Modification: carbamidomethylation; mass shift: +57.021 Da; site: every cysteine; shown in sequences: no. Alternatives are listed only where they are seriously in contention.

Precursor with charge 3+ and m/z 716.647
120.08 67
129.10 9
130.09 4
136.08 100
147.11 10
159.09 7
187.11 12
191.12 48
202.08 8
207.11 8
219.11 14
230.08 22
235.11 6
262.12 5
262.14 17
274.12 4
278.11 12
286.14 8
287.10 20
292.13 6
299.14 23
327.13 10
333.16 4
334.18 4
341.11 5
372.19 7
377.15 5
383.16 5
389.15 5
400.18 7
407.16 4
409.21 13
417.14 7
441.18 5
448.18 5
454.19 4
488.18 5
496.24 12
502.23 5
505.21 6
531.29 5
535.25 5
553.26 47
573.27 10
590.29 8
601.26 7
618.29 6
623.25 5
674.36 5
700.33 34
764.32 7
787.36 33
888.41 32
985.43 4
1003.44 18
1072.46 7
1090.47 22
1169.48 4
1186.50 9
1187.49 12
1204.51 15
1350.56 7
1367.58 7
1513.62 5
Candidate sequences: {"AFNDGIYYNSDTSFGSFDK": 0.99}
Modified residues: none
Calculated monoisotopic mass: 2146.9120 Da
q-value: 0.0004
Measured neutral mass: 2146.919 Da
Residues whose order the peaks leave open: A1-F2
Matched peaks:
- imm(F), 120.08
- y_1-H2O+, 129.10
- y_1-NH3+, 130.09
- imm(Y), 136.08
- y_1+, 147.11
- a_2+, 191.12
- int. NS, 202.08
- int. SF-CO, 207.11
- b_2+, 219.11
- int. ND, 230.08
- int. SF, 235.11
- int. FN, 262.12
- y_2+, 262.14
- int. SFG-H2O, 274.12
- int. YN, 278.11
- int. DGI, 286.14
- int. NDG, 287.10
- int. SFG, 292.13
- int. YY-CO, 299.14
- int. YY, 327.13
- b_3+, 333.16
- int. GIY, 334.18
- int. FND, 377.15
- int. NDGI, 400.18
- int. GSFD, 407.16
- y_3+, 409.21
- int. YYN, 441.18
- b_4+, 448.18
- b_5-NH3+, 488.18
- y_4+, 496.24
- b_5+, 505.21
- y_5-H2O+, 535.25
- y_5+, 553.26
- a_6+, 590.29
- b_6-NH3+, 601.26
- b_6+, 618.29
- y_6+, 700.33
- b_7-NH3+, 764.32
- y_7+, 787.36
- y_8+, 888.41
- y_9-H2O+, 985.43
- y_9+, 1003.44
- y_10-H2O+, 1072.46
- y_10+, 1090.47
- y_11-H2O+, 1186.50
- y_11-NH3+, 1187.49
- y_11+, 1204.51
- y_12-NH3+, 1350.56
- y_12+, 1367.58
- y_13-NH3+, 1513.62

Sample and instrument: Digested with trypsin. Instrument = Orbitrap Fusion Lumos; fragmentation = HCD.